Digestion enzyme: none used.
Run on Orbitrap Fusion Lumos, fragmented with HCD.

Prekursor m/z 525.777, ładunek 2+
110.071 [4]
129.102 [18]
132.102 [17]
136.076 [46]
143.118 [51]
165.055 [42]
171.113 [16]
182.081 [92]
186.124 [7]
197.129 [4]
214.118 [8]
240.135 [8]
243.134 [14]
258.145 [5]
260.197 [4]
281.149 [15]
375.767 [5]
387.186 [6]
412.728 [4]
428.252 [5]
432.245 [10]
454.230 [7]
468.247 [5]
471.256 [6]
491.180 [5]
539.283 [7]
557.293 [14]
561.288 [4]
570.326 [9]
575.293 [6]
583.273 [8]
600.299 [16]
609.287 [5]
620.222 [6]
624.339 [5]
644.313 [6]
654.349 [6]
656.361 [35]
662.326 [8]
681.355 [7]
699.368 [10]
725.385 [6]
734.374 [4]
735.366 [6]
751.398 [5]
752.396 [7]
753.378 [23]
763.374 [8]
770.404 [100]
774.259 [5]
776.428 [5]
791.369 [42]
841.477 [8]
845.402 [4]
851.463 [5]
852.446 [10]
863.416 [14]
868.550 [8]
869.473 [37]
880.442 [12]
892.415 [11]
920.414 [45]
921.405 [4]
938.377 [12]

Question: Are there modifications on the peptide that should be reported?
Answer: Modifications to report: none.

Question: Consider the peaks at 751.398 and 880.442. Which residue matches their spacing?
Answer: Taking the difference yields 129.044, in agreement with glutamate (E), residue mass 129.043.

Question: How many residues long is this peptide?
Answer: 9 residues.

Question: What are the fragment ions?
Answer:
mz,ion
182.081,y1
281.149,y2
751.398,y6
880.442,y7
171.113,b2
428.252,b4
557.293,b5
656.361,b6
770.404,b7
869.473,b8
734.374,y6-NH3
863.416,y7-NH3
539.283,b5-H2O
752.396,b7-H2O
753.378,b7-NH3
851.463,b8-H2O
852.446,b8-NH3
143.118,a2
841.477,a8
186.124,int(VN-CO)
214.118,int(VN)
240.135,int(EK-H2O)
243.134,int(IE)
258.145,int(EK)
387.186,int(EKE)
471.256,int(KEVN)
136.076,imm. Y

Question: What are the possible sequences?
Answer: {"GIEKEVNVY": "firm, 99%"}

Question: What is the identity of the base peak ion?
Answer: The peak at m/z 770.404 is b7: the first 7 residues (GIEKEVN), charge 1+.

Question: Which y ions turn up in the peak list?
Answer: y1, y2, y6 and y7.